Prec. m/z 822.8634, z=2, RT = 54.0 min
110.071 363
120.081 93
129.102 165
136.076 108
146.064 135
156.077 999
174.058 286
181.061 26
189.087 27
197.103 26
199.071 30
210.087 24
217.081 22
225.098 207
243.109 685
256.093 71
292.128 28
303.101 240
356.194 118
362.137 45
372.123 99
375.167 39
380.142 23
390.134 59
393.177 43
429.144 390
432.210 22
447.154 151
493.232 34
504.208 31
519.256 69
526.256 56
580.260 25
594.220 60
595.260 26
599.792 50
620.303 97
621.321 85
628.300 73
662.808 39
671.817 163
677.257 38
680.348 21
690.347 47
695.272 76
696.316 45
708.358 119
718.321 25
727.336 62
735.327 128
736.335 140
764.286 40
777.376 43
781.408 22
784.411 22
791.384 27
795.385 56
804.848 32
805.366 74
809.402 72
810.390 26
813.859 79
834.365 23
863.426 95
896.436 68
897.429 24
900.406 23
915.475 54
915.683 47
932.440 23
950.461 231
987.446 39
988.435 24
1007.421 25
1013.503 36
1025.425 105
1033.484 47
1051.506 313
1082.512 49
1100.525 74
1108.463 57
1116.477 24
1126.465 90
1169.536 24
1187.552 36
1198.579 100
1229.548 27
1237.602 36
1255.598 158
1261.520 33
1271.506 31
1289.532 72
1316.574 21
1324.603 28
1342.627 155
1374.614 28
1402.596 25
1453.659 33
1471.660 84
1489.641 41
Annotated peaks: [(156.077, "y1"), (243.109, "y2"), (356.194, "y3"), (519.256, "y4"), (620.303, "y5"), (735.327, "y6"), (863.426, "y7"), (432.210, "y7 2+"), (950.461, "y8"), (1051.506, "y9"), (526.256, "y9 2+"), (1198.579, "y10"), (599.792, "y10 2+"), (1255.598, "y11"), (628.300, "y11 2+"), (1342.627, "y12"), (671.817, "y12 2+"), (1471.660, "y13"), (736.335, "y13 2+"), (174.058, "b1"), (303.101, "b2"), (390.134, "b3"), (447.154, "b4"), (594.220, "b5"), (695.272, "b6"), (1025.425, "b9"), (1126.465, "b10"), (1289.532, "b11"), (1489.641, "b13"), (225.098, "y2-H2O"), (932.440, "y8-H2O"), (1033.484, "y9-H2O"), (1237.602, "y11-H2O"), (1324.603, "y12-H2O"), (662.808, "y12-H2O 2+"), (1453.659, "y13-H2O"), (727.336, "y13-H2O 2+"), (372.123, "b3-H2O"), (429.144, "b4-H2O"), (677.257, "b6-H2O"), (764.286, "b7-H2O"), (1007.421, "b9-H2O"), (504.208, "b9-H2O 2+"), (1108.463, "b10-H2O"), (1271.506, "b11-H2O"), (146.064, "a1"), (362.137, "a3"), (813.859, "precursor-H2O 2+"), (189.087, "TS internal"), (199.071, "ES-H2O internal"), (217.081, "ES internal"), (292.128, "SGF internal"), (380.142, "DTY internal"), (393.177, "SGFT internal"), (493.232, "DTYL internal"), (110.071, "Imm-H"), (120.081, "Imm-F"), (136.076, "Imm-Y")]
Candidate: (ac)-MESGFTSKDTYLSH
Match confidence: 99%
Mods: acetylation on the N-terminus
Monoisotopic mass: 1643.7137 Da
Share of listed intensity explained: 80%
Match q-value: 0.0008
Protein's organism: Homo sapiens
Precursor neutral mass: 1643.712 Da
Residues whose order the peaks leave open: none

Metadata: Species listed for the study: Escherichia coli and Homo sapiens. Sample conditions: strain: A549; material: cells. The samples were not digested with a protease. MS instrument: Orbitrap Exploris 480 | fragmentation: HCD.